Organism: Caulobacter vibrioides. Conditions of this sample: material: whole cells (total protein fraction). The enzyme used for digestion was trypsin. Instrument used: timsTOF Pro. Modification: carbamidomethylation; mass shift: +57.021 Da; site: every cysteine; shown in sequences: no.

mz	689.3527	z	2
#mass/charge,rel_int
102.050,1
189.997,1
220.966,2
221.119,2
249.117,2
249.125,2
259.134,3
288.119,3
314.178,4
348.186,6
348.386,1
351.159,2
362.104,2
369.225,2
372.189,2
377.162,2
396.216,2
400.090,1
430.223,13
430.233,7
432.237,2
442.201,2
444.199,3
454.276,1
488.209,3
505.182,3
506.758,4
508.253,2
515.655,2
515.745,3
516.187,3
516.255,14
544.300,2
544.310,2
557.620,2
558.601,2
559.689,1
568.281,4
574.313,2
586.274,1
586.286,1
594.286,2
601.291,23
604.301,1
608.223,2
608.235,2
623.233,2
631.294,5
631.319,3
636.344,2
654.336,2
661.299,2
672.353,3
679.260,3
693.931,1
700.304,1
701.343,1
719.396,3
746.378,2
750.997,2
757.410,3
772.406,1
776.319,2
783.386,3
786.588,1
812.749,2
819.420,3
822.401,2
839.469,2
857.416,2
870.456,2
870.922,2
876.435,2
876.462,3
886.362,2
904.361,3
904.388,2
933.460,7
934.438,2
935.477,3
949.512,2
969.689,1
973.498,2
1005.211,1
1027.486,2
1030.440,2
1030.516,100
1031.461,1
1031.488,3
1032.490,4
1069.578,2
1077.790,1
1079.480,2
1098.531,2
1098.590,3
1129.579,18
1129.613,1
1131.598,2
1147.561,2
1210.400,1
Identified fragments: 249.125 is b2; 348.186 is b3; 430.233 is y4; 488.209 is int(PGGFE); 506.758 is y10-H2O²⁺; 601.291 is int(PGGFEL); 654.336 is y6-H2O; 672.353 is y6; 819.420 is y7; 876.435 is y8; 933.460 is y9; 1030.516 is y10; 1129.579 is y11
Proposed sequence: TFVPGGFELPEGK [99%]
Modifications: none | Chemical formula: C65H96N14O19 | Monoisotopic mass: 1376.6976 Da | Precursor mass error: -4.9 ppm | Matched intensity: 47% | Backbone bonds with an ion: 7 of 12 | From protein: Prolyl oligopeptidase family protein (CC_3688, Q9A278) | Precursor neutral mass: 1376.691 Da